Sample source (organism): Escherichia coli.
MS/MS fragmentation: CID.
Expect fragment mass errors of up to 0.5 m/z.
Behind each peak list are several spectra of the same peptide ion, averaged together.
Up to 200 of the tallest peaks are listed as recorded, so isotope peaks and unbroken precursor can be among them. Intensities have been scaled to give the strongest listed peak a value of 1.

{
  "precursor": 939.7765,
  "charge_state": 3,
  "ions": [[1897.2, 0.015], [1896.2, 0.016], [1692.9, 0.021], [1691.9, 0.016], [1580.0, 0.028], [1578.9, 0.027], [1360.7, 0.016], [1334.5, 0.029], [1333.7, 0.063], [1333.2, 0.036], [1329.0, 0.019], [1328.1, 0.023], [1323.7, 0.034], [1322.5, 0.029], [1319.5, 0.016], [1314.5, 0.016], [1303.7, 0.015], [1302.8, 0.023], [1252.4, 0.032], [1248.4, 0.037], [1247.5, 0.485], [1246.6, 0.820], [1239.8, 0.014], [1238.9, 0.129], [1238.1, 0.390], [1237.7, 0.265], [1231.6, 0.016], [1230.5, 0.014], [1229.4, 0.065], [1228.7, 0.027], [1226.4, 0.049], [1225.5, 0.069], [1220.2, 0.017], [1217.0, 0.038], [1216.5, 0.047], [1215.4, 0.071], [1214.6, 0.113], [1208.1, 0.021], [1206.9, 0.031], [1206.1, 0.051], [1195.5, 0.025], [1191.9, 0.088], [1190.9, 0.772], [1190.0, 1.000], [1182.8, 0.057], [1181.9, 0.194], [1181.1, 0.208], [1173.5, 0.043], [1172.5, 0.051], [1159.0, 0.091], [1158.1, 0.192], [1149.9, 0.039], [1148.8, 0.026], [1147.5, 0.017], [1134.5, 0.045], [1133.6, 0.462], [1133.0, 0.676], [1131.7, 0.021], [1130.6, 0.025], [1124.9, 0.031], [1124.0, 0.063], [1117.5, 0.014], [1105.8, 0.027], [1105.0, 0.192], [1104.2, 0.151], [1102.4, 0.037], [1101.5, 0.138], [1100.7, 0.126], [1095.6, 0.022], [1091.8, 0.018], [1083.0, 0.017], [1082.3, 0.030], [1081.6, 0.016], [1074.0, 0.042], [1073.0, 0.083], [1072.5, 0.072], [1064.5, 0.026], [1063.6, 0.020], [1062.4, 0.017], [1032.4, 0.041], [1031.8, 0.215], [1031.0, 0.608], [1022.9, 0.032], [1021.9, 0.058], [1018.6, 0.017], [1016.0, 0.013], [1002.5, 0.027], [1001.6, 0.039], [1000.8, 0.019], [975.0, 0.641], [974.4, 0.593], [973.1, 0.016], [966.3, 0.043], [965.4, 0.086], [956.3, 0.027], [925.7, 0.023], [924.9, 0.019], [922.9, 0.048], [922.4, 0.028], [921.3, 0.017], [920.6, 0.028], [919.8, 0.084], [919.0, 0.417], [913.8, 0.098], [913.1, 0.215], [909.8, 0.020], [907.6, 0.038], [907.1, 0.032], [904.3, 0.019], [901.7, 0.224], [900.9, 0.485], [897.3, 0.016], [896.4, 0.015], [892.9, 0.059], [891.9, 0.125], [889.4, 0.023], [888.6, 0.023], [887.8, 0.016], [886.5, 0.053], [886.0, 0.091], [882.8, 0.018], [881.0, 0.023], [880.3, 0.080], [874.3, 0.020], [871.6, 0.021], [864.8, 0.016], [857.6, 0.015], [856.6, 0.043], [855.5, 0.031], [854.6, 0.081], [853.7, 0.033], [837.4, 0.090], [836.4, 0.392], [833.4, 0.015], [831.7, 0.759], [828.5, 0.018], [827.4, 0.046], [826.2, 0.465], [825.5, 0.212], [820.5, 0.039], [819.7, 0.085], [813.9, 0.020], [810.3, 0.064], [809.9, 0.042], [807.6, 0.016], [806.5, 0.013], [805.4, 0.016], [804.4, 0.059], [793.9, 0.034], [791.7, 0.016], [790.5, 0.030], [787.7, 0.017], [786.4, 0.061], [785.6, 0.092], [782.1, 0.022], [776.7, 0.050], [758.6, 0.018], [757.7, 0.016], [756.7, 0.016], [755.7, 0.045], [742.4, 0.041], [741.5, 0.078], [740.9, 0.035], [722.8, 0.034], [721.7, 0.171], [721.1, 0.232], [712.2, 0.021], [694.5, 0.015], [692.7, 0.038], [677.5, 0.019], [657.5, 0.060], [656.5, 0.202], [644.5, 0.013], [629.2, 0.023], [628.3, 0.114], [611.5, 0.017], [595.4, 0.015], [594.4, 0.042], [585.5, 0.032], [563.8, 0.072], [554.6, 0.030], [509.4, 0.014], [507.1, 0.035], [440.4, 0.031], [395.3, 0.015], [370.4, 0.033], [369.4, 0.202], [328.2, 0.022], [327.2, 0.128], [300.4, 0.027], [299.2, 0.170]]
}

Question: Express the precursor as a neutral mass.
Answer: The value is 2816.308 Da, the product of (m/z − 1.00728) and 3.

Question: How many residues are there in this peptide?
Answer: Residue count: 24.

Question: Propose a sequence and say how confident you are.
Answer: YYLNGM[Oxidation]LFETEGEELRTVATDGHR (0.99)

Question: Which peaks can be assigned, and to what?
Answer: 656.5 y6; 628.3 y11^2+; 721.1 y13^2+; 785.6 y14^2+; 836.4 y15^2+; 900.9 y16^2+; 974.4 y17^2+; 1031.0 y18^2+; 1104.2 y19^2+; 1133.0 y20^2+; 1190.0 y21^2+; 327.2 b2; 299.2 a2; 369.4 y3 or y7-18^2+; 891.9 y16-17^2+ or y16-18^2+; 1073.0 b18-17^2+ or b18-18^2+; 657.5 y6 M+1

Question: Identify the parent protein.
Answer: Beta sliding clamp (dnaN, P0A988), residues 153 to 176.

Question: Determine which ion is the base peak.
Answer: The annotation at m/z 1190.0 is y21^2+, which stands for the last 21 residues (NGMLFETEGEELRTVATDGHR), charge 2+.